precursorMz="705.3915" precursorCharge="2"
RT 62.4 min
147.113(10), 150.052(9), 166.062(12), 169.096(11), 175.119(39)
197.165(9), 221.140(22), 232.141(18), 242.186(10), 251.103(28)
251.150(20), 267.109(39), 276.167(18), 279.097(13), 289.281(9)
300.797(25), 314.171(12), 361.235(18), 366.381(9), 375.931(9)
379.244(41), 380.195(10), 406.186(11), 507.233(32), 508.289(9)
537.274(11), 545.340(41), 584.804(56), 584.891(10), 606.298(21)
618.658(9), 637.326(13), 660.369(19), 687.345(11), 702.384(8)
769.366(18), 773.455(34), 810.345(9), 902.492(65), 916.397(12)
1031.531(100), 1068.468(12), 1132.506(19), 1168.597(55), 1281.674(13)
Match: KIHEELDTVIGR (firm, 99%)
PTMs: none | Share of listed intensity explained: 61% | Backbone bonds with an ion: 9 of 11 | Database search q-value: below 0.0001 | Protein: Cytochrome P450 1A2 (Cyp1a2, P04799) | Residues: 340-351 | Observed mass: 1408.768 Da | Residues the ladder does not order: T8-I10
Ion assignments: 175.119 [y1] | 232.141 [y2] | 242.186 [b2] | 251.150 [IH internal] | 267.109 [HE internal] | 361.235 [b3-18] | 379.244 [b3] | 380.195 [IHE internal] | 508.289 [b4] | 545.340 [y5] | 584.804 [y10^2] | 637.326 [b5] | 660.369 [y6] | 773.455 [y7] | 902.492 [y8] | 1031.531 [y9] | 1168.597 [y10] | 1281.674 [y11]

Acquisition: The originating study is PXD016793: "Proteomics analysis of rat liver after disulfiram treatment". The biological material was derived from Rattus norvegicus. Conditions of this sample: strain: Sprague-Dawley; material: liver; treatment: disulfiram; dose: 100 mg/kg body weight; medium: standard diet; time: 12 weeks. The digestion used trypsin. Fragmentation was carried out by HCD, with Q Exactive as the instrument.